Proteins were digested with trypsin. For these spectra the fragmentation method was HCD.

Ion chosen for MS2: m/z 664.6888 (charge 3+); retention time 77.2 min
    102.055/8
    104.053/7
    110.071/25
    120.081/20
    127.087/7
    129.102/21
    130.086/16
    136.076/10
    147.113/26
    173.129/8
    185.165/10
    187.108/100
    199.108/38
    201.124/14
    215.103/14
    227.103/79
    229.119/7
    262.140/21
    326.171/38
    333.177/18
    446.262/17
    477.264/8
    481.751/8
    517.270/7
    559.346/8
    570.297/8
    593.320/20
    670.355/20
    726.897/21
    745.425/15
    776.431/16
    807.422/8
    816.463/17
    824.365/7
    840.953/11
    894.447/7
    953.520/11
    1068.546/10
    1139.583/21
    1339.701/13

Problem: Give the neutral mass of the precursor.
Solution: It comes to 1991.045 Da, via (m/z − 1.00728) × 3.

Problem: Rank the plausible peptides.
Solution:
1. DVPEVLSIADHAWILADK - high

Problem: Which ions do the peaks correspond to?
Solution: 147.113 = y1 | 262.140 = y2 | 333.177 = y3 | 446.262 = y4 | 559.346 = y5 | 745.425 = y6 | 816.463 = y7 | 953.520 = y8 | 477.264 = y8 2+ | 1068.546 = y9 | 1139.583 = y10 | 570.297 = y10 2+ | 1339.701 = y12 | 670.355 = y12 2+ | 726.897 = y13 2+ | 776.431 = y14 2+ | 840.953 = y15 2+ | 593.320 = y16 3+ | 215.103 = b2 | 129.102 = y1-H2O | 130.086 = y1-NH3 | 187.108 = a2 | 173.129 = internal-LS-CO | 199.108 = internal-PE-CO | 201.124 = internal-LS | 227.103 = internal-PE | 229.119 = internal-EV | 326.171 = internal-VPE | 102.055 = immonium E | 110.071 = immonium H